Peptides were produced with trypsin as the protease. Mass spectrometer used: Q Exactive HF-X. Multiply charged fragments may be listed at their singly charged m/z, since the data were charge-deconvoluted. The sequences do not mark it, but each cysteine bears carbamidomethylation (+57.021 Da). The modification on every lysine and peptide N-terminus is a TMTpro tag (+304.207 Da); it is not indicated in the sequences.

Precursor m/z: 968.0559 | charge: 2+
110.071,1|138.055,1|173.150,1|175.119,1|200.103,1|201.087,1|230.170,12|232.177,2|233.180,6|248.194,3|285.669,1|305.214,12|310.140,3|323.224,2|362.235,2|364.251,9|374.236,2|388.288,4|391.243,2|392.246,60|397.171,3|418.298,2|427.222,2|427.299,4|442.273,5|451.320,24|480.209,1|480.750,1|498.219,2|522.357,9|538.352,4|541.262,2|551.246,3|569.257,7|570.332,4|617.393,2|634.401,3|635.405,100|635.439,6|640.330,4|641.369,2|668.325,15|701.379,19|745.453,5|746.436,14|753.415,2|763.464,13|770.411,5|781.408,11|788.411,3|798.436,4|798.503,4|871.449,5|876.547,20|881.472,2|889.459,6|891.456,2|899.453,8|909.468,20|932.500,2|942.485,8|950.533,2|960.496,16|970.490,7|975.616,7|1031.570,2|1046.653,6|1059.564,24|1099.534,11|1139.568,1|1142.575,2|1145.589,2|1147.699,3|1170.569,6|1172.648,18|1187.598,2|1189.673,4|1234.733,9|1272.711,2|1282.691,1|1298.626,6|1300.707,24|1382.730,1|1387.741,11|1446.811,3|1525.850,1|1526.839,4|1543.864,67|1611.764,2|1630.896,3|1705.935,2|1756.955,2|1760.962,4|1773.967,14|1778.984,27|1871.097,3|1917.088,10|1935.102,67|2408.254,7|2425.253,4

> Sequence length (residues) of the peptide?
13 residues long.

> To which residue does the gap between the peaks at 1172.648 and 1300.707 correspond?
The match is glutamine (Q): gap 128.059, residue mass 128.059.

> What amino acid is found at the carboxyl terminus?
K = lysine.

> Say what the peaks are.
451.320 y(1)
538.352 y(2)
635.405 y(3)
763.464 y(4)
876.547 y(5)
975.616 y(6)
1046.653 y(7)
1147.699 y(8)
1234.733 y(9)
1446.811 y(11)
1543.864 y(12)
392.246 b(1)
701.379 b(4)
788.411 b(5)
889.459 b(6)
960.496 b(7)
1059.564 b(8)
1172.648 b(9)
1300.707 b(10)
617.393 y(3)-H2O
745.453 y(4)-H2O
746.436 y(4)-NH3
1525.850 y(12)-H2O
1526.839 y(12)-NH3
871.449 b(6)-H2O
942.485 b(7)-H2O
1282.691 b(10)-H2O
364.251 a(1)
932.500 a(7)
1031.570 a(8)
1272.711 a(10)
1935.102 precursor
310.140 int(PPD)
397.171 int(PPDS)
498.219 int(PPDST)
569.257 int(PPDSTA)
305.214 cleaved tag

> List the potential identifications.
SPPDSTAVLQPSK
Probability correct: 99%

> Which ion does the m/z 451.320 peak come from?
m/z 451.320 represents y(1), namely the last residue (K), charge 1+.

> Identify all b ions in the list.
b1, b4, b5, b6, b7, b8, b9 and b10.

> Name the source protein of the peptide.
Vacuolar protein sorting-associated protein 13A isoform X1 (VPS13A, A0A9F2R6T9), residues 799 to 811.

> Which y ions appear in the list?
y1, y2, y3, y4, y5, y6, y7, y8, y9, y11 and y12.